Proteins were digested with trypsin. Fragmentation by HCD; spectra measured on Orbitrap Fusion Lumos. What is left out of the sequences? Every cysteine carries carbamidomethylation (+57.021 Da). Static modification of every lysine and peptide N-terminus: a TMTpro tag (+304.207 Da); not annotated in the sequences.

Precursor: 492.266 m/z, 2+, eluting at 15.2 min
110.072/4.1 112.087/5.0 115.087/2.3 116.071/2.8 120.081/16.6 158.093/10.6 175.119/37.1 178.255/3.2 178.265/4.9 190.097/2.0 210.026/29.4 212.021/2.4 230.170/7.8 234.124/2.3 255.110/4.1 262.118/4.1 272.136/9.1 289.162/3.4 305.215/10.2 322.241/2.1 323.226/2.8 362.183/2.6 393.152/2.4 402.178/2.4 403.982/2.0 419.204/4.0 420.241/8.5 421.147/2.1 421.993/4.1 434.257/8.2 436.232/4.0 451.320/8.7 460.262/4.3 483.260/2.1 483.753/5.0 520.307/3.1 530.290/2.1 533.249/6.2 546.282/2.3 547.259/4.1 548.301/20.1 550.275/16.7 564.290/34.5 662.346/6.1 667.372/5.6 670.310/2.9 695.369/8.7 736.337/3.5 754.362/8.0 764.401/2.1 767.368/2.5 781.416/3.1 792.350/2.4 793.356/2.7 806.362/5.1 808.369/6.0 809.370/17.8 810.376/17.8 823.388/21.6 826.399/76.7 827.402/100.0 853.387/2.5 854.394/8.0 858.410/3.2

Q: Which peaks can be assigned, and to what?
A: 175.12 y1 | 289.16 y3 | 436.23 y4 | 550.28 y6 | 434.26 b1 | 548.30 b3 | 695.37 b4 | 158.09 y1-NH3 | 272.14 y3-NH3 | 419.20 y4-NH3 | 533.25 y6-NH3 | 530.29 b3-H2O | 520.31 a3 | 667.37 a4 | 483.26 precursor-H2O++ | 483.75 precursor-NH3++ | 262.12 int(GGF) | 112.09 imm. R-NH3 | 120.08 imm. F | 305.22 cleaved tag

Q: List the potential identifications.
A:
  EGGFGGR (confidence 85%)

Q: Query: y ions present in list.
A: y1, y3, y4 and y6.

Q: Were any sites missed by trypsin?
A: Missed sites: 0.

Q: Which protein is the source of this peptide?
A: Nucleolin (Ncl, P09405), residues 647 to 653.